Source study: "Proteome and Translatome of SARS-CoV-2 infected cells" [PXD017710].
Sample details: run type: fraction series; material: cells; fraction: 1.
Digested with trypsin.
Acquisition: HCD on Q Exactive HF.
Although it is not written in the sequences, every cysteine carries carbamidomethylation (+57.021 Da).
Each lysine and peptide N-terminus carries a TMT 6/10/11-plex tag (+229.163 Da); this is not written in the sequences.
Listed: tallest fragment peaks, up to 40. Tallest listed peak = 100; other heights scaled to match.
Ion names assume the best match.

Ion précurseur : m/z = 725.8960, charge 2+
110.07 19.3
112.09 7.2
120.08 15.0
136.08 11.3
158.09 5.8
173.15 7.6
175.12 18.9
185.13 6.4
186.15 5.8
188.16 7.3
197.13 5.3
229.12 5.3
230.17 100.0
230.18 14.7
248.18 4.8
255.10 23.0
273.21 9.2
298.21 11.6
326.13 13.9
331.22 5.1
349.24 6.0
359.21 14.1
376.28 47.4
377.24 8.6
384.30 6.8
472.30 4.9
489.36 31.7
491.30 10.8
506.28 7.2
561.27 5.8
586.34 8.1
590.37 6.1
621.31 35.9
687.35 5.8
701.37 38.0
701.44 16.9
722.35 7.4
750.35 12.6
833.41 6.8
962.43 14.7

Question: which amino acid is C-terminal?
K = lysine.

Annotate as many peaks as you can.
imm. F 120.08; cleaved tag 230.17; a(1) 349.24; y(1) 376.28; b(1) 377.24; y(2) 489.36; b(2) 506.28; b(3) 621.31; y(4) 701.44; a(4) 722.35; b(4) 750.35; b(6) 962.43

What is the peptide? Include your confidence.
* FEDEPDLK (secure, 99%)

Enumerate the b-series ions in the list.
b1, b2, b3, b4 and b6.

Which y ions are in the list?
y1, y2 and y4.

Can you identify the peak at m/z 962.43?
m/z 962.43 corresponds to b(6), i.e. the first 6 residues (FEDEPD), charge 1+.

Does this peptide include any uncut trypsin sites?
Zero missed sites.